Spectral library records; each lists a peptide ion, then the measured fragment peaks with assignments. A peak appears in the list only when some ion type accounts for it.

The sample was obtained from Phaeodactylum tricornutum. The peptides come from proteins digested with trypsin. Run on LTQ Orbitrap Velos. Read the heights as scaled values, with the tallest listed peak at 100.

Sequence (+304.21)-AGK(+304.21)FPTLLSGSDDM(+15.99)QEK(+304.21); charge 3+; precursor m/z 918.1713
305.210 25% "tag ion"
376.246 24% "b1"
433.288 14% "b3++"
451.315 37% "y1"
506.821 40% "b4++"
580.361 13% "y2"
605.871 33% "b6++"
662.415 47% "b7++"
708.424 15% "y3"
718.957 42% "b8++"
762.472 21% "b9++"
892.011 14% "b12++"
896.836 100% "p-CH4SO+++"
912.497 22% "p-NH3+++"
949.518 18% "b13++"
1012.631 16% "b4"
1229.556 15% "y8"
1252.598 13% "y9-CH4SO"
1316.591 18% "y9"
Match confidence: firm